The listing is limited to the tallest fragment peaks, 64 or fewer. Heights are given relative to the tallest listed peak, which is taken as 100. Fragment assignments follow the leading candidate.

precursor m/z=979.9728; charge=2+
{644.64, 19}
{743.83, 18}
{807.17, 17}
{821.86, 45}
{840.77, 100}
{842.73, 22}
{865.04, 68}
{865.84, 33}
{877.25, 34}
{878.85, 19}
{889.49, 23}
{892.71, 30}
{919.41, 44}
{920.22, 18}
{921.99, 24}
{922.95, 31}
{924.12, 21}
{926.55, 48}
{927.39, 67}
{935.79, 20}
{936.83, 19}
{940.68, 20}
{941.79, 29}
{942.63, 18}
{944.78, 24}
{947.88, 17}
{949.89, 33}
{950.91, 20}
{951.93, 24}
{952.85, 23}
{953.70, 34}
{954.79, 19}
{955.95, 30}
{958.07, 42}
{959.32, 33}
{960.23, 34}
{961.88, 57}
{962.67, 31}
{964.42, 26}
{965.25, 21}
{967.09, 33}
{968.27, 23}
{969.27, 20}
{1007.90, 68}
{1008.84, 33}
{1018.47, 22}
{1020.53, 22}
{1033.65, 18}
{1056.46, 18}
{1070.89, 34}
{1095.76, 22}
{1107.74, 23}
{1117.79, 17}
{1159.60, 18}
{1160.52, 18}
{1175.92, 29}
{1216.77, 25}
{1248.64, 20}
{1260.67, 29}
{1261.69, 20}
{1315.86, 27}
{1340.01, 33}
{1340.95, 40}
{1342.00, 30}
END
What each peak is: 644.64 -> y6 | 842.73 -> y8 +VV | 941.79 -> y9 +V | 1070.89 -> y10 +E | 865.04 -> y15^2+ | 889.49 -> b7 | 1018.47 -> b8 +E | 942.63 -> y9 isotope
Peptide: DDSTW(diox)DHEVVVTVSPLK (likely)

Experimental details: organism=Selaginella moellendorffii. Sample details: run type: fraction series; material: green tissue; extract: native protein extract, size exclusion chromatography; fraction: SEC fraction 26. Digestion: trypsin. The instrument was Orbitrap Fusion Lumos. The fragment scans are low resolution (about ±0.5 m/z).